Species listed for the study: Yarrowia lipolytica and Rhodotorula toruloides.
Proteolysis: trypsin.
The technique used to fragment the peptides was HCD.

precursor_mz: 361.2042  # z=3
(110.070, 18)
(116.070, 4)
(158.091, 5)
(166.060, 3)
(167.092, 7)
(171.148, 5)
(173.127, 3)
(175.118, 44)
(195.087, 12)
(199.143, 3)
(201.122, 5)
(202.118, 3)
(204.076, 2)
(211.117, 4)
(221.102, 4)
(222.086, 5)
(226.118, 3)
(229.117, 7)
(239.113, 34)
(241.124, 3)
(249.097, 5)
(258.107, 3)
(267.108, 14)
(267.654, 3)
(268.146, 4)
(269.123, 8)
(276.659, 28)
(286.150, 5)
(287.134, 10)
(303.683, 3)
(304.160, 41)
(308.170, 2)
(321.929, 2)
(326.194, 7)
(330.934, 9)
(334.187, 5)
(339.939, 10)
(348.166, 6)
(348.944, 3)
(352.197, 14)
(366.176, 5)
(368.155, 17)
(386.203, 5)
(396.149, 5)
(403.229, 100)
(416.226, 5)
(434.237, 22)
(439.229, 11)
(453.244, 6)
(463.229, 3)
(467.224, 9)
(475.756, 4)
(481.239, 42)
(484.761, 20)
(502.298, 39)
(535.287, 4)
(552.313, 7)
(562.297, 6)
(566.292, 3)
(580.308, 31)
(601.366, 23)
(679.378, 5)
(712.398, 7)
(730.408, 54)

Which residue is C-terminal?
R (arginine).

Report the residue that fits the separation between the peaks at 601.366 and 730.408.
The match is glutamate (E): gap 129.042, residue mass 129.043.

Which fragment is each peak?
imm(H) 110.070
y1-NH3 158.091
internal-VV-CO 171.148
y1 175.118
internal-VV 199.143
internal-EV-CO 201.122
y3 2+ 202.118
internal-TH-CO 211.117
internal-TH-H2O 221.102
internal-EV 229.117
internal-TH 239.113
b4 2+ 241.124
internal-HE-H2O 249.097
internal-HE 267.108
y2-H2O 286.150
y2-NH3 287.134
y2 304.160
b3-H2O 334.187
internal-HEV-H2O 348.166
b3 352.197
internal-HEV 366.176
internal-THE 368.155
y3-NH3 386.203
y3 403.229
y7 2+ 434.237
a4 453.244
b4-H2O 463.229
internal-THEV 467.224
y8-H2O 2+ 475.756
b4 481.239
y8 2+ 484.761
y4 502.298
a5 552.313
b5-H2O 562.297
b5 580.308
y5 601.366
b6 679.378
y6-H2O 712.398
y6 730.408

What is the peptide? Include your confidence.
LTHEVVVER
How sure: 0.99